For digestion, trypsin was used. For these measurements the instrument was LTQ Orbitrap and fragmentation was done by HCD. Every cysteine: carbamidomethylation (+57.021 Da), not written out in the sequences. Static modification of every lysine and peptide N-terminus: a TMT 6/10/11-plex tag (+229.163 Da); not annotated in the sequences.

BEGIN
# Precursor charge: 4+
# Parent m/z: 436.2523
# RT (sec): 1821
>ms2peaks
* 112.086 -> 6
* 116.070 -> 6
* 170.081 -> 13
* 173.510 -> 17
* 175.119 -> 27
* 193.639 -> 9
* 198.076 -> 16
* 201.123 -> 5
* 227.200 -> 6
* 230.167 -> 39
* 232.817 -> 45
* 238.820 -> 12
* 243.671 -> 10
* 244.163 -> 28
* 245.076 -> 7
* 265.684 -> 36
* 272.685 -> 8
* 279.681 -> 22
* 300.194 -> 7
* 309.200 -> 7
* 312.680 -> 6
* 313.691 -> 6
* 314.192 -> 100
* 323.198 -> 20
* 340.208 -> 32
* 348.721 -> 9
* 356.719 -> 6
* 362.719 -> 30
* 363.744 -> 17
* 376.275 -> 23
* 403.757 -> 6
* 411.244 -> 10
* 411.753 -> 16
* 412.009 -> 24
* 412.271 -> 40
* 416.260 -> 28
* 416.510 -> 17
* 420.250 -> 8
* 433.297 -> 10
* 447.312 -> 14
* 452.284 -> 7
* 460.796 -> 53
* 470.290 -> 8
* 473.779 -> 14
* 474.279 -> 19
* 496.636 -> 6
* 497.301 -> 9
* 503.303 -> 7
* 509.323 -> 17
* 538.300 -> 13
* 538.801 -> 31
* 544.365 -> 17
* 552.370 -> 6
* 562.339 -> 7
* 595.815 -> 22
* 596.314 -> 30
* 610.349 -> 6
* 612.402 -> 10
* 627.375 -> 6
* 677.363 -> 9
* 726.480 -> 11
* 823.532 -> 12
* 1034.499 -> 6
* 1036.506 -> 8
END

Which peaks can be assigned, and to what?
y1: 175.12
y4: 726.48
y4++: 363.74
y5: 823.53
y5++: 412.27
y6++: 460.80
y7++: 509.32
b1++: 193.64
b2++: 244.16
b3++: 279.68
y3-NH3: 612.40
y5-NH3++: 403.76
y6-NH3++: 452.28
b2-NH3: 470.29
b4-H3PO4: 627.38
b4-H3PO4++: 314.19
b5-H3PO4++: 362.72
b6-H3PO4++: 411.24
parent-H3PO4++++: 411.75
PPK internal: 552.37
immonium R-NH3: 112.09
cleaved tag: 230.17

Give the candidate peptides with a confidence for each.
RTAS[Phospho]PPPPPKR (confident)

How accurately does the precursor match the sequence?
The m/z calculates to 436.2524, so the error is -0.3 ppm.

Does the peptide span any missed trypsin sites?
missed=2; after R1 and K10.

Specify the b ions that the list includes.
b1, b2 and b3.

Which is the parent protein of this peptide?
Serine/arginine repetitive matrix protein 1 (SRRM1, Q8IYB3), residues 613 to 623.